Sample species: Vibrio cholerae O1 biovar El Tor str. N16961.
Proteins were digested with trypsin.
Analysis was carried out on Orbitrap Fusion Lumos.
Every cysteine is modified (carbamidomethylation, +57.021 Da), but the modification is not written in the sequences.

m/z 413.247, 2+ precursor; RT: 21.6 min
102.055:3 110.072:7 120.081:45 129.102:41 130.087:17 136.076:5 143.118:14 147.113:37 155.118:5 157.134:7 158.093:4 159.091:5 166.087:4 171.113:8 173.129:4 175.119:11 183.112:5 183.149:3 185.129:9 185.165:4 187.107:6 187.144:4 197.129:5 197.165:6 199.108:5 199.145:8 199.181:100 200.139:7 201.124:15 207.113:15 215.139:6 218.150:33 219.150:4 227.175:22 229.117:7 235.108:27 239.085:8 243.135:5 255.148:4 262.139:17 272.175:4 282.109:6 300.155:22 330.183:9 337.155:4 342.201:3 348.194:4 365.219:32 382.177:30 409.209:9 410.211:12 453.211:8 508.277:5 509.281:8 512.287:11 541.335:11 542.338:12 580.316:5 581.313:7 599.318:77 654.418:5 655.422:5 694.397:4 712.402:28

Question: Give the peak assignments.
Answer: 147.11: y1 +K, 218.15: y2 +A, 365.22: y3 +F, 512.29: y4 +F, 599.32: y5 +S, 712.40: y6 +I, 227.18: b2 +II, 129.10: y1-H2O, 130.09: y1-NH3, 200.14: y2-H2O, 201.12: y2-NH3, 348.19: y3-NH3, 581.31: y5-H2O, 694.40: y6-H2O, 199.18: a2, 207.11: internal-SF-CO, 235.11: internal-SF, 382.18: internal-SFF, 453.21: internal-SFFA, 120.08: immonium F

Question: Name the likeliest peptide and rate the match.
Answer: IISFFAK [99%]

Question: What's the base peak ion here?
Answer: Identity of m/z 199.181: a2 - the first 2 residues (II), charge 1+, minus CO.

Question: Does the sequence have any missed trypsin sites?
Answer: Missed cleavages: none.

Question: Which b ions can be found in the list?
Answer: b2.